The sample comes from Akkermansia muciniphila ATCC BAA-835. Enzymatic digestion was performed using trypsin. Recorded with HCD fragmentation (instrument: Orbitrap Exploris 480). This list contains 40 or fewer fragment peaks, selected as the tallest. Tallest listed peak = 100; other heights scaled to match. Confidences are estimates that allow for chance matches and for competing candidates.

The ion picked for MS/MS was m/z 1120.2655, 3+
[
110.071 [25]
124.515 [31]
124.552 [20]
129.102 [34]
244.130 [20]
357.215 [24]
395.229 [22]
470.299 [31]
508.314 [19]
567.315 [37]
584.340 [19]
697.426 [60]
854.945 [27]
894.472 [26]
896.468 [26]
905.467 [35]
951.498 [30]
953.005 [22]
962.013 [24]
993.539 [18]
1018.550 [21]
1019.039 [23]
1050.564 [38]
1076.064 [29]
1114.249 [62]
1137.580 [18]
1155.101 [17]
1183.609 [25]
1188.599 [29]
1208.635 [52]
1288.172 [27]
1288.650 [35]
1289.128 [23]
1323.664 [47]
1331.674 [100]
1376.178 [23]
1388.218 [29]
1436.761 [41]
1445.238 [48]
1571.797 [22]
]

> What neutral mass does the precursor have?
Multiplying (m/z − 1.00728) by 3 gives a neutral mass of 3357.775 Da.

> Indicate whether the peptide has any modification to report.
Nope.

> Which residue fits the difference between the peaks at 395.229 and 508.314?
A difference of 113.085 is observed; it matches leucine or isoleucine (L/I), residue mass 113.084.

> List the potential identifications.
KDLLNISSLTDEEIHTLLDSAGPMKELFTK, probable, 90%

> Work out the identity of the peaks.
y3 at 395.229, y4 at 508.314, y8 at 993.539, y9 at 1050.564, y11 at 1208.635, y12 at 1323.664, y13 at 1436.761, y16^2 at 894.472, y20^2 at 1137.580, y23^2 at 1288.172, y24^2 at 1331.674, y25^2 at 1388.218, y26^2 at 1445.238, b2 at 244.130, b3 at 357.215, b4 at 470.299, b5 at 584.340, b6 at 697.426, b15^2 at 854.945, b16^2 at 905.467, b17^2 at 962.013, b18^2 at 1018.550, b19^2 at 1076.064, b21^2 at 1155.101, b22^2 at 1183.609, y1-18 at 129.102, b5-17 at 567.315, b16-18^2 at 896.468, b17-18^2 at 953.005, b24-18^2 at 1288.650, b24-17^2 at 1289.128, precursor-18^3 at 1114.249, imm. H at 110.071

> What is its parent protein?
Aspartate carbamoyltransferase catalytic subunit (pyrB, B2ULR3), residues 6 to 35.

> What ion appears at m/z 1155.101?
What appears at m/z 1155.101 is b21^2, namely the first 21 residues (KDLLNISSLTDEEIHTLLDSA), charge 2+.

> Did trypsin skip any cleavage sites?
2, namely after K1 and K25.